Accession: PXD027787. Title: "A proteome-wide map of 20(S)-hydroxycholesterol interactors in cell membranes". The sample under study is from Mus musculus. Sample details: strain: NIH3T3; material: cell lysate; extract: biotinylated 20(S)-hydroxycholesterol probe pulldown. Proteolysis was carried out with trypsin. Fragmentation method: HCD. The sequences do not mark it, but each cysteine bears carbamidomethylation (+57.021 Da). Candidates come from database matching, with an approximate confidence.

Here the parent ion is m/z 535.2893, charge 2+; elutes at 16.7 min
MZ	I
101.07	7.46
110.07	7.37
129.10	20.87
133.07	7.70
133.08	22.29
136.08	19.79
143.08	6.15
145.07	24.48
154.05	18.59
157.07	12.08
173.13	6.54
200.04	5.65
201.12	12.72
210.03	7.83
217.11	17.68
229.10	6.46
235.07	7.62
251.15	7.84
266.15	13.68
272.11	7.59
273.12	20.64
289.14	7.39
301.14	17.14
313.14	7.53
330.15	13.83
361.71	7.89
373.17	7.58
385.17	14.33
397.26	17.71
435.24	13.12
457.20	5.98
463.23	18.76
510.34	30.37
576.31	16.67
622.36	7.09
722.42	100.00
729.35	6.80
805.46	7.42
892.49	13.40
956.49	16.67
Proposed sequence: ISM(+15.99)PDLHLK
ID confidence: 0.99
Lower-ranked matches: none found
Modifications: oxidation on M3 | Molecular formula: C47H80N12O14S | Theoretical neutral mass: 1068.5638 Da | Precursor mass error: +0.3 ppm | Intensity explained: 51% | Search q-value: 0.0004 | Protein match: AHNAK nucleoprotein (Ahnak, E9Q616) | Protein's organism: Mus musculus | Order not shown by the fragments: P4-D5, H7-K9
Assigned peaks: 110.07 is immonium H | 129.10 is y1-18 | 173.13 is a2 | 201.12 is b2 | 330.15 is b3-18 | 361.71 is y6(2+) | 397.26 is y3 | 435.24 is y7(2+) | 463.23 is int(PDLH) | 510.34 is y4 | 576.31 is int(PDLHL) | 722.42 is y6 | 805.46 is y7-64 | 892.49 is y8-64 | 956.49 is y8